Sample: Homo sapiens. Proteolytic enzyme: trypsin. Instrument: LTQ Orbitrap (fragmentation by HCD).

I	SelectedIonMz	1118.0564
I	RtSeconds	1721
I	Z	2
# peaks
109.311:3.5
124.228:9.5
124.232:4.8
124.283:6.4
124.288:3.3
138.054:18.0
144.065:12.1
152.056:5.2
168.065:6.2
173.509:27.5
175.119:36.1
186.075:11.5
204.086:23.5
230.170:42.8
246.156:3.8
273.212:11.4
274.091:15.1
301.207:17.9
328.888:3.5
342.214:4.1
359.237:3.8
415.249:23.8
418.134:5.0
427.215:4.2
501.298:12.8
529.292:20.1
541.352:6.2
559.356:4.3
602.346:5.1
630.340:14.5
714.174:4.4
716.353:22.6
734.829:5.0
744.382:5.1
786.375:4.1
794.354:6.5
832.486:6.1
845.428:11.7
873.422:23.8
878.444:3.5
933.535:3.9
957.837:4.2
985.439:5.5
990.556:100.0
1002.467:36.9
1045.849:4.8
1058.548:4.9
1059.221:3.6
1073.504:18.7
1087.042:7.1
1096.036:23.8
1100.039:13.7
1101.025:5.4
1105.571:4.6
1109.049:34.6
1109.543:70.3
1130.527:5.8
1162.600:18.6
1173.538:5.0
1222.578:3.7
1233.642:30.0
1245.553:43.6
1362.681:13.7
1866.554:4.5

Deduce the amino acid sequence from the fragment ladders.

Neutral precursor mass: 2234.098 Da, from m/z 1118.0564 at charge 2+.

y ladder as read from the C-terminus, with water plus a proton (19.018) as the base:
y1 175.119: +156.101 = R
y2 246.156: +71.037 = A
y3 359.237: +113.081 = L/I
y5 559.356: +200.119 = maybe L/I + S, or T + V; order not shown
y? 832.486: +273.130 = maybe C(+57.02) + L/I, or S + W; order not shown
y? 933.535: +101.049 = T
y? 990.556: +57.021 = G
y? 1162.600: +172.044 = maybe D + G; order not shown
y? 1233.642: +71.042 = A
y? 1362.681: +129.039 = E
Final y -> MH+: 872.42 = an open gap

b series, N-terminal end first, starting from the mass of a proton (1.007):
b1 301.207: +300.200 = A with the terminal +229.16
b2 415.249: +114.042 = N
b3 529.292: +114.043 = N
b4 630.340: +101.048 = T
b5 744.382: +114.042 = N
b6 873.422: +129.040 = E
b7 1002.467: +129.045 = E
b8 1073.504: +71.037 = A
b9 1130.527: +57.023 = G
b10 1245.553: +115.026 = D

Together the steps give (tmt)-ANNTNEEAGDGT[273.130 Da][200.119 Da]LAR, with each open stretch written as its mass. L is written for L/I.

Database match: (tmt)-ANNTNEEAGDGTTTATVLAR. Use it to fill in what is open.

273.130 = TTA (calculated 273.132)
200.119 = TV (calculated 200.116)
Calculated mass 2234.098 Da; observed 2234.098 Da.

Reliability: 99%
Ions assigned:
* 990.556 = y10
* 1109.543 = p-NH3++
* 1245.553 = b10
* 230.170 = intact tag
* 1002.467 = b7
* 175.119 = y1
* 1109.049 = p-H2O++
* 1233.642 = y13
* 873.422 = b6
* 415.249 = b2
* 529.292 = b3
* 1073.504 = b8
* 1162.600 = y12
* 301.207 = b1
* 630.340 = b4
* 1362.681 = y14
* 501.298 = a3
* 845.428 = a6
* 273.212 = a1
* 832.486 = y8
* 1130.527 = b9
* 985.439 = b7-NH3
* 602.346 = a4
* 744.382 = b5
* 559.356 = y5
* 342.214 = y3-NH3
* 933.535 = y9
* 246.156 = y2
* 359.237 = y3